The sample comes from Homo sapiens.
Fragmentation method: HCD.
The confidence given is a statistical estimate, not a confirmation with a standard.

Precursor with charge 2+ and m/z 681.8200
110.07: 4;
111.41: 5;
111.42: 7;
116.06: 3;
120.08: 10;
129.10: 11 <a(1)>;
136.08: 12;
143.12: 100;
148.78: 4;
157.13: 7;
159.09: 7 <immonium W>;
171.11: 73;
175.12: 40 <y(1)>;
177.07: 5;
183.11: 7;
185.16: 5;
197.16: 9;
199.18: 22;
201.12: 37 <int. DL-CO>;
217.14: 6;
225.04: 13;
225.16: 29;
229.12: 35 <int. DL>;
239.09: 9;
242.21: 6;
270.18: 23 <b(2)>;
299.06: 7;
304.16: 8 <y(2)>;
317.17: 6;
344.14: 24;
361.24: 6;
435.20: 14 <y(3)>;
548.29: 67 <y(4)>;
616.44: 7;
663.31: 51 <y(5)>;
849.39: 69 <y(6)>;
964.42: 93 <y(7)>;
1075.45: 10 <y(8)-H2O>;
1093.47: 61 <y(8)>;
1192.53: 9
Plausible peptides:
1. (+43.01)-IIEDWDLMER (firm)
Theoretical neutral mass: 1361.6286 Da; Cleavages seen: 8 of 9; Protein match: Actin-related protein 3B (ACTR3B, Q9P1U1); Position in protein: 82-91; Species: Homo sapiens; Observed mass: 1361.625 Da; Order not fixed by the main ion series: I1-I2